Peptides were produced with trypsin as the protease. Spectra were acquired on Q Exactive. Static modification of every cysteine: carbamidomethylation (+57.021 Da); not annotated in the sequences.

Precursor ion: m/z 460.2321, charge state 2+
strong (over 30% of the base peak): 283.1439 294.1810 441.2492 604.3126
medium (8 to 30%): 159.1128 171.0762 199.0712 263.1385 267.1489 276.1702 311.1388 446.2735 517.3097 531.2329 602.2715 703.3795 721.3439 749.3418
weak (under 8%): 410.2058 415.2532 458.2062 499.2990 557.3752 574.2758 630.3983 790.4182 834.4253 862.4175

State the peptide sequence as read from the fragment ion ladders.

The neutral mass calculated from the precursor m/z 460.2321 and charge 2+ is 918.450 Da.

y ladder from the C-terminus, baseline water + proton = 19.018:
y2 294.1810: +275.1632 = possibly F + K
y3 441.2492: +147.0682 = F
y4 604.3126: +163.0634 = Y
y5 703.3795: +99.0669 = V
y6 790.4182: +87.0387 = S
The gap from the last y ion to the whole peptide (MH+) is 129.04, which corresponds to E

Partial sequence: ESVYF[275.1632].

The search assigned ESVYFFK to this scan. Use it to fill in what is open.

Gap 275.1632 -> FK (275.163)
The peptide's calculated mass is 918.449 Da.

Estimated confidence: confident, 99%
Fragment annotation: 199.07 b2-H2O | 263.14 int VY | 276.17 y2-H2O | 283.14 int YF-CO | 294.18 y2 | 311.14 int YF | 410.21 int VYF | 441.25 y3 | 458.21 int YFF | 604.31 y4 | 703.38 y5 | 790.42 y6